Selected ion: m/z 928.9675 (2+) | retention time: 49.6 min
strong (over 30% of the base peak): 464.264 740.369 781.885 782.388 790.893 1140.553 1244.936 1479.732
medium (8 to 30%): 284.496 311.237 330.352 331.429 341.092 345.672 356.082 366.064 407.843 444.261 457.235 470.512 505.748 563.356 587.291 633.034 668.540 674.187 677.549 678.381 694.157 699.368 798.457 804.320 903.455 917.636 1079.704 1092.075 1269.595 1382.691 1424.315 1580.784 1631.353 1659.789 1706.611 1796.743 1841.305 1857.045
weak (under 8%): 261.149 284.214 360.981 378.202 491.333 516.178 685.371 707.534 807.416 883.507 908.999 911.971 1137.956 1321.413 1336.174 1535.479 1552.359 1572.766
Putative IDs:
  LYTPLEGFEEN[Deamidated]GLVFK - 98%
Modifications: deamidation on N11; Formula: C88H129N17O27; Monoisotopic mass: 1855.9244 Da; Error: -2.1 ppm; Cleavages seen: 8 of 15; Species: Bombyx mori; Measured neutral mass: 1855.920 Da
Marked peaks: b3+ at 378.202, y5+ at 563.356, y6+ at 678.381, b6-H2O+ at 699.368, y13++ at 740.369, y14-H2O++ at 781.885, y14-NH3++ at 782.388, y14++ at 790.893, y7+ at 807.416, b8-H2O+ at 903.455, y10+ at 1140.553, y11+ at 1269.595, y12+ at 1382.691, y13+ at 1479.732, y14+ at 1580.784

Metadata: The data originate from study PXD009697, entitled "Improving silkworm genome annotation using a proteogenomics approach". The biological material was derived from Bombyx mori. Proteins were proteolysed with trypsin. Spectrometer: LTQ Orbitrap.